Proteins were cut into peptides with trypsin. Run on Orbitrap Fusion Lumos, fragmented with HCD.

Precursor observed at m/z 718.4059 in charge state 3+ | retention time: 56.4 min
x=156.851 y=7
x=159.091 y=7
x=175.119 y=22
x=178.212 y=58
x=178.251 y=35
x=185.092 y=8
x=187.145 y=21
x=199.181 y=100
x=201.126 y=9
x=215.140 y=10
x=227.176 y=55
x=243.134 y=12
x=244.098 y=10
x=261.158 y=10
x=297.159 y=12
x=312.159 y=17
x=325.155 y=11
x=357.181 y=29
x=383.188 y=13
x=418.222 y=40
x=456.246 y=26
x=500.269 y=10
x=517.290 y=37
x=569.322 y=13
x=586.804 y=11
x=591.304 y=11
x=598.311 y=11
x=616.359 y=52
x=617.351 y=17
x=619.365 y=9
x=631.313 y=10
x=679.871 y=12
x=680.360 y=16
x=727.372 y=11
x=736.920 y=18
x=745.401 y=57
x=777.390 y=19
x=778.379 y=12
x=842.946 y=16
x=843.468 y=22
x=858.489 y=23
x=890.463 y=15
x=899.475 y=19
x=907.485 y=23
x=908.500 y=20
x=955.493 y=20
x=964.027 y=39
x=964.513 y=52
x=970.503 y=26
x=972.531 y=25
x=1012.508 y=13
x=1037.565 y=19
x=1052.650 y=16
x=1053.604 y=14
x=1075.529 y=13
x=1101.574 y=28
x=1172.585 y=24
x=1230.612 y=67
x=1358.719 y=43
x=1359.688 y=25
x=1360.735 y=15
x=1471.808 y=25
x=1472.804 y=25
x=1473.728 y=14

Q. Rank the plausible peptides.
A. LIIENVLKEENLEVVGWR, almost certain

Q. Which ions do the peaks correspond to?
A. 159.091 [immonium W], 175.119 [y1], 199.181 [a2], 215.140 [internal-IE-CO], 227.176 [b2], 243.134 [internal-IE], 357.181 [internal-IEN], 418.222 [y3], 456.246 [internal-IENV], 500.269 [y4-NH3], 517.290 [y4], 616.359 [y5], 745.401 [y6], 842.946 [y14++], 858.489 [y7], 907.485 [y15++], 955.493 [y8-NH3], 964.027 [y16++], 972.531 [y8], 1052.650 [b9], 1101.574 [y9], 1230.612 [y10], 1358.719 [y11], 1471.808 [y12], 1472.804 [y12 13C]

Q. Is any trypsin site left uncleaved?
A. The peptide has 1, after K8.